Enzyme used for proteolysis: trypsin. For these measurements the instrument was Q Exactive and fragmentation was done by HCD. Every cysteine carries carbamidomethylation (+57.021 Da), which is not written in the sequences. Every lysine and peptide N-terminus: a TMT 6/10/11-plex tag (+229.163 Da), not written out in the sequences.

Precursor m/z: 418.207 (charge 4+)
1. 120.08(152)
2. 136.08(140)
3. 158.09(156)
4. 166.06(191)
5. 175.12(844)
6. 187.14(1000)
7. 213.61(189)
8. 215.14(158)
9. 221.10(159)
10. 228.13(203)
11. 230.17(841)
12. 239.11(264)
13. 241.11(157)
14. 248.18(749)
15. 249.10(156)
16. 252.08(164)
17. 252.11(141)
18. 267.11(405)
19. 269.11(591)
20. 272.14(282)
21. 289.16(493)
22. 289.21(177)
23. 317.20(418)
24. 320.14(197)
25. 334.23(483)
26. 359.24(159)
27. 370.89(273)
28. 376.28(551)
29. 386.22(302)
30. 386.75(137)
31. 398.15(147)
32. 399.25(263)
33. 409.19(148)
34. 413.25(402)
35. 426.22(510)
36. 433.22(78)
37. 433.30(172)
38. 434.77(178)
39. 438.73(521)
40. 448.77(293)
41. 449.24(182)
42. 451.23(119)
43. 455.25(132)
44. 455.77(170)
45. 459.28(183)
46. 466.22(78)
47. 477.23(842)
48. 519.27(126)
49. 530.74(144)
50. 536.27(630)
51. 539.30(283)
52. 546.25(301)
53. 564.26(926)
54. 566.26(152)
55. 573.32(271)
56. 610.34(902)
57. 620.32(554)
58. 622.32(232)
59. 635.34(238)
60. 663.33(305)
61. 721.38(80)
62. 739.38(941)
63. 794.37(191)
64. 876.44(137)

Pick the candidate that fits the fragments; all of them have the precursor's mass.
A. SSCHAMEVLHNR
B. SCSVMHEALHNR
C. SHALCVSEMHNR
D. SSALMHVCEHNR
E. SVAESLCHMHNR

Candidate B: SCSVMHEALHNR. Counting the matched b and y ions gives 8 for A, 17 for B, 6 for C, 5 for D and 5 for E.

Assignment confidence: very strong
Assigned peaks: 175.12 is y1, 289.16 is y2, 426.22 is y3, 213.61 is y3++, 539.30 is y4, 610.34 is y5, 739.38 is y6, 876.44 is y7, 438.73 is y7++, 317.20 is b1, 477.23 is b2, 564.26 is b3, 663.33 is b4, 794.37 is b5, 466.22 is b6++, 530.74 is b7++, 566.26 is b8++, 158.09 is y1-NH3, 272.14 is y2-NH3, 409.19 is y3-NH3, 721.38 is y6-H2O, 546.25 is b3-H2O, 289.21 is a1, 449.24 is a2, 536.27 is a3, 635.34 is a4, 239.11 is int(HE-CO), 241.11 is int(MH-CO), 249.10 is int(HE-H2O), 252.11 is int(HN), 267.11 is int(HE), 269.11 is int(MH), 398.15 is int(MHE), 451.23 is int(HEAL), 230.17 is cleaved tag